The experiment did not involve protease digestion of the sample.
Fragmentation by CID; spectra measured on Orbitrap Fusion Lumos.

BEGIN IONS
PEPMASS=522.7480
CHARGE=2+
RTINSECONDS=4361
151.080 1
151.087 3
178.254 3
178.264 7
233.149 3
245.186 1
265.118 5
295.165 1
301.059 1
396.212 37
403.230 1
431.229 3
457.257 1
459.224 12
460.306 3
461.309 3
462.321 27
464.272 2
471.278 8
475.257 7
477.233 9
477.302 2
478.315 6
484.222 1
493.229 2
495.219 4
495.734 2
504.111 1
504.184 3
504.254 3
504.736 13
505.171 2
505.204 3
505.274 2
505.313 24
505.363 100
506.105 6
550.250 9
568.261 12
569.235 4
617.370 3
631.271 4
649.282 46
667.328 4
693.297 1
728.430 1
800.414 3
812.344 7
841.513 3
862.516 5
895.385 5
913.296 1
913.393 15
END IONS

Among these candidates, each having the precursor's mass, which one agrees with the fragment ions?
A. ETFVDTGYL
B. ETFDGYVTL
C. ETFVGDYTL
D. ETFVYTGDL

Selected: C, ETFVGDYTL. Matched b and y fragment ions: 6 for A, 4 for B, 8 for C and 4 for D.

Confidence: very high
Matched peaks:
233.149,y2
396.212,y3
568.261,y5
667.328,y6
477.233,b4
649.282,b6
812.344,b7
913.393,b8
493.229,y4-H2O
550.250,y5-H2O
459.224,b4-H2O
631.271,b6-H2O
895.385,b8-H2O